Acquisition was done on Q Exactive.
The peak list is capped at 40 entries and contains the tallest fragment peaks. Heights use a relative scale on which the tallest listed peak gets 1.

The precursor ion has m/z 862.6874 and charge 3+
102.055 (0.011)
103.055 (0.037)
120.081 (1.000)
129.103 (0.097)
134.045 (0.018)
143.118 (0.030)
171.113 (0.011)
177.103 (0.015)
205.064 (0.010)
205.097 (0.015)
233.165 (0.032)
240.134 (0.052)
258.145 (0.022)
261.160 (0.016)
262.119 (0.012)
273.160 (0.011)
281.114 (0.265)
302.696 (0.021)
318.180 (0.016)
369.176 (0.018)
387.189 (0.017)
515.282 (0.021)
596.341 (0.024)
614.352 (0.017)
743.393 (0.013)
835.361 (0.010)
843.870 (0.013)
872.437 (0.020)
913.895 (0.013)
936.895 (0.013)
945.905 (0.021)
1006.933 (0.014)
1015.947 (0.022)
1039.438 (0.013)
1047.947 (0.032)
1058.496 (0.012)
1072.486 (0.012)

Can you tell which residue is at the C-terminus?
D, that is, aspartate.

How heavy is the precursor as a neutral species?
The calculation (m/z − 1.00728) × 3 returns 2585.040 Da.

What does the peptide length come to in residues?
Residues: 21.

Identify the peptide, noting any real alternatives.
KEEKVEEKEES[Phospho]DEDM[Oxidation]GFGLFD - 0.99

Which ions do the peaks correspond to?
mz,ion
102.055,immonium E
120.081,immonium F
134.045,y1
143.118,int(GL-CO)
171.113,int(GL)
177.103,int(GF-CO)
205.064,int(M[Oxidation]G)
205.097,int(GF)
233.165,int(LF-CO)
240.134,b2-H2O
258.145,b2
261.160,int(LF)
262.119,int(GFG)
281.114,y2
318.180,int(FGL)
369.176,b3-H2O
387.189,b3
515.282,b4
596.341,b5-H2O
614.352,b5
743.393,b6
843.870,b14-H3PO4^2
872.437,b7
945.905,b16-H3PO4^2
1047.947,b18-H3PO4^2